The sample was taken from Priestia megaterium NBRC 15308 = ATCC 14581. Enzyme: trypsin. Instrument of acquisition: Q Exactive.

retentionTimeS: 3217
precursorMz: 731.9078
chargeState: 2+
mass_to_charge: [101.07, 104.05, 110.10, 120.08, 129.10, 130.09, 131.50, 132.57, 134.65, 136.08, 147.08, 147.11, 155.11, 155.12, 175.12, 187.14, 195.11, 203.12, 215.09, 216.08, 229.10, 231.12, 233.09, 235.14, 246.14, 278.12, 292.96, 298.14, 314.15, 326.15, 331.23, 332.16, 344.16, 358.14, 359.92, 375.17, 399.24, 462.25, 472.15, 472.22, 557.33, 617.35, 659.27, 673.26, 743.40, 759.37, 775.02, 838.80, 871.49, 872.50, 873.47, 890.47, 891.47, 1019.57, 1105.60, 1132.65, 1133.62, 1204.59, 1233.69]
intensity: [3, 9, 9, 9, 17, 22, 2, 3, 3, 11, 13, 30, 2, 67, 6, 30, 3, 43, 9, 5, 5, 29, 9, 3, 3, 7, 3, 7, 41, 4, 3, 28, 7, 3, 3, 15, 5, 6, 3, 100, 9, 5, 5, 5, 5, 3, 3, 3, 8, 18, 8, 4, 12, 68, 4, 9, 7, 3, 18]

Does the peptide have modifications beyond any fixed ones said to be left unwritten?
No, there is none to report.

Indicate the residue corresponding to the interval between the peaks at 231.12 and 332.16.
That is a gap of 101.04, so it matches threonine (T) (residue mass 101.05).

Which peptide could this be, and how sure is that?
  VMTIFGTRPEAIK (confidence 0.99)

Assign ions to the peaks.
* 203.12 = a2
* 314.15 = b3-H2O
* 147.11 = y1
* 231.12 = b2
* 332.16 = b3
* 130.09 = y1-NH3
* 129.10 = y1-H2O
* 557.33 = y5
* 104.05 = M immonium
* 120.08 = F immonium
* 871.49 = y8
* 298.14 = int PEA
* 462.25 = int FGTR
* 331.23 = y3

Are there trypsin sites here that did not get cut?
Count: 0.

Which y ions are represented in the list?
y1, y3, y5 and y8.

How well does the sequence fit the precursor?
Computed m/z 731.9080, giving -0.2 ppm error.

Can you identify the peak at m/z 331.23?
Peak at m/z 331.23, assigned y3: the last 3 residues (AIK), charge 1+.